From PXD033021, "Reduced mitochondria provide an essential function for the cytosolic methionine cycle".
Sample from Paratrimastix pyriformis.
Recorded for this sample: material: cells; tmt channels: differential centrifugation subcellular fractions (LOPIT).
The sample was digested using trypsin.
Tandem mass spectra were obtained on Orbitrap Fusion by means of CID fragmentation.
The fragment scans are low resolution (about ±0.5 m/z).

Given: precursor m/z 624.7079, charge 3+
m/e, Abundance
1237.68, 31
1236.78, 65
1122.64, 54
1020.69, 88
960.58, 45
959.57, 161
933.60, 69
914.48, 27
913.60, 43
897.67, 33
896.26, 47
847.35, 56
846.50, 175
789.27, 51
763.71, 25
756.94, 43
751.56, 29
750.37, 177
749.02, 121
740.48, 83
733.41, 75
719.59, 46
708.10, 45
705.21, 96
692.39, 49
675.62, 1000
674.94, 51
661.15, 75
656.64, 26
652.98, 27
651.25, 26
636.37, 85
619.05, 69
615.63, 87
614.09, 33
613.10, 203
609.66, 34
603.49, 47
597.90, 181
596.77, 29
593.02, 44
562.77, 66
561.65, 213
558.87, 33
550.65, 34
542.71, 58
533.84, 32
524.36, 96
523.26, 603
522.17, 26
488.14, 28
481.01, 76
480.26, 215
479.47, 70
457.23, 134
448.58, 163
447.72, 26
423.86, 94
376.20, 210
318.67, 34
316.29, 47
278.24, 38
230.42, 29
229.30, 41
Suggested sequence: [TMT6plex]-YLGLLGLYNIM[Oxidation]K[TMT6plex], probability 0.99
PTMs: a TMT 6/10/11-plex tag on the N-terminus, oxidation on M11 and a TMT 6/10/11-plex tag on K12 | Molecular formula: C83[13C]8H148N16[15N]2O21S | Monoisotopic mass: 1871.0996 Da | Intensity explained: 63% | Bond coverage: 7 of 11 | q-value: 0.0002 | Stretches of unproven order: L2-G6
Identified fragments: y1 at 376.20, y2 at 523.26, y3 at 636.37, y3²⁺ at 318.67, y4 at 750.37, y5 at 913.60, y5²⁺ at 457.23, y11²⁺ at 740.48, b6 at 846.50, b6²⁺ at 423.86, b7 at 959.57, b7²⁺ at 480.26, b8 at 1122.64, b8²⁺ at 561.65, b9 at 1236.78, b10²⁺ at 675.62, b11²⁺ at 749.02, y4-NH3 at 733.41, y2 isotope at 524.36, y4 isotope at 751.56, b6 isotope at 847.35, y5 isotope at 914.48, b7 isotope at 960.58, b9 isotope at 1237.68